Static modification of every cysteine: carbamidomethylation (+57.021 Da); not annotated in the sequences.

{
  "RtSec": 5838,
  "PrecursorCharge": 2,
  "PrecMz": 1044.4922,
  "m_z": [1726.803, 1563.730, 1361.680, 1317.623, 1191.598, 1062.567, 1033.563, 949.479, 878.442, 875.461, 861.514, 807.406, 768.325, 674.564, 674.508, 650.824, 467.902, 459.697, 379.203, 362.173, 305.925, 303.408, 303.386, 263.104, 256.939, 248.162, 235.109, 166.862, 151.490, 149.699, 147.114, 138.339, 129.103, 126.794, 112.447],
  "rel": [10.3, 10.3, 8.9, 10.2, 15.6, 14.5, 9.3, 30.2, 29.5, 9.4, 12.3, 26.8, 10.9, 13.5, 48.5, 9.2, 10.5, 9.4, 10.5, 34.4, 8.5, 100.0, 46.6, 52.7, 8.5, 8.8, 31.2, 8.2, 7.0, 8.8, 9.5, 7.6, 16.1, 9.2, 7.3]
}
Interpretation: DFVYNEEELAAGKNEMTK (very strong)
Modifications: none
Elemental formula: C90H138N22O33S
Calculated mass: 2086.9517 Da
Explained intensity: 45%
Backbone bonds with an ion: 11 of 17
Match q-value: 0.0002
Protein match: V-type proton ATPase subunit C (Vha44, Q9V7N5)
Protein positions: 699-716
Measured neutral mass: 2086.970 Da
Order taken from the database: D1-F2, N5-E6, G12-E15
Peaks accounted for:
ion	m/z
y1	147.114
y2	248.162
y3	379.203
y7	807.406
y8	878.442
y9	949.479
y10	1062.567
y14	1563.730
y15	1726.803
b2	263.104
b3	362.173
b6	768.325
y1-H2O	129.103
a2	235.109

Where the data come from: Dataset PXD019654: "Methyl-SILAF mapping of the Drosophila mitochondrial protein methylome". The origin of the sample is Drosophila melanogaster. Enzymatic digestion was performed using trypsin. Fragmentation was done with HCD.